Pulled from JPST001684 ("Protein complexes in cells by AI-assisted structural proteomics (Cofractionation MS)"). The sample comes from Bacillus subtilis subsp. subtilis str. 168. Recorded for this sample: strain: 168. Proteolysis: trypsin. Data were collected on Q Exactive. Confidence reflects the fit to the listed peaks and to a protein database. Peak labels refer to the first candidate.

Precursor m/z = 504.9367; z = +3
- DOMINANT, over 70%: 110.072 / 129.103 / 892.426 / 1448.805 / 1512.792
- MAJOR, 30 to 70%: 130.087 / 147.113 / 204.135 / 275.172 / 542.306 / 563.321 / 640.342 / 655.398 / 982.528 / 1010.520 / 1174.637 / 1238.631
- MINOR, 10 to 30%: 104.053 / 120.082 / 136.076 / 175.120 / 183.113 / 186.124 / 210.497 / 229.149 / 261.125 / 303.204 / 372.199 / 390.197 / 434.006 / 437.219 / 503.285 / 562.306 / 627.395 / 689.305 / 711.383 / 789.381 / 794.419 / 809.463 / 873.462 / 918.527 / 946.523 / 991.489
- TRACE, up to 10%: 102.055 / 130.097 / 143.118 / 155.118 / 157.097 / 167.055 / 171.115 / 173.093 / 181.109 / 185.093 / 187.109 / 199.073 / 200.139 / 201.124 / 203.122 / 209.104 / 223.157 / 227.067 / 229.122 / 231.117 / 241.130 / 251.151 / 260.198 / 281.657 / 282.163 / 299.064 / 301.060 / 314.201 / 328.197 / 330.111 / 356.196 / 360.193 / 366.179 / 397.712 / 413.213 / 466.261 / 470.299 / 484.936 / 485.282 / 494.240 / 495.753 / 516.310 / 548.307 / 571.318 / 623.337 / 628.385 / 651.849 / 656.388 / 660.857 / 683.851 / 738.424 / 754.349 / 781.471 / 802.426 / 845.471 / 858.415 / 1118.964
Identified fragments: y1 +K at 147.11, y2 +G at 204.14, y3 +A at 275.17, y4 +D at 390.20, y5 +I at 503.29, y6 +H at 640.34, y7 +A at 711.38, y7^2+ at 356.20, y8 +M[Oxidation] at 858.42, b3 +TRN at 372.20, b4 +I at 485.28, b5 +G at 542.31, b6 +I at 655.40, b6^2+ at 328.20, b7 +M[Oxidation] at 802.43, b8 +A at 873.46, b9 +H at 1010.52, b10^2+ +I at 562.31, b11 +D at 1238.63, b13^2+ +AG at 683.85, y1-18 at 129.10, y1-17 at 130.09, y2-18 at 186.12, y2-17 at 187.11, y8-64 at 794.42, b2-17 at 241.13, b7-64 at 738.42, b8-64 at 809.46, b9-64 at 946.52, b11-64 at 1174.64, a6 at 627.40, a8 at 845.47, a9 at 982.53, parent at 1512.79, int(HID) at 366.18, imm. M at 104.05, imm. H at 110.07
Peptide call: TRNIGIM[Oxidation]AHIDAGK
Confidence in the match: 99%
Could also be: none
Mods: oxidation on M7; Formula: C63H109N21O20S; Calculated mass: 1511.7878 Da; Explained intensity: 63%; Organism: Bacillus subtilis; Neutral mass: 1511.788 Da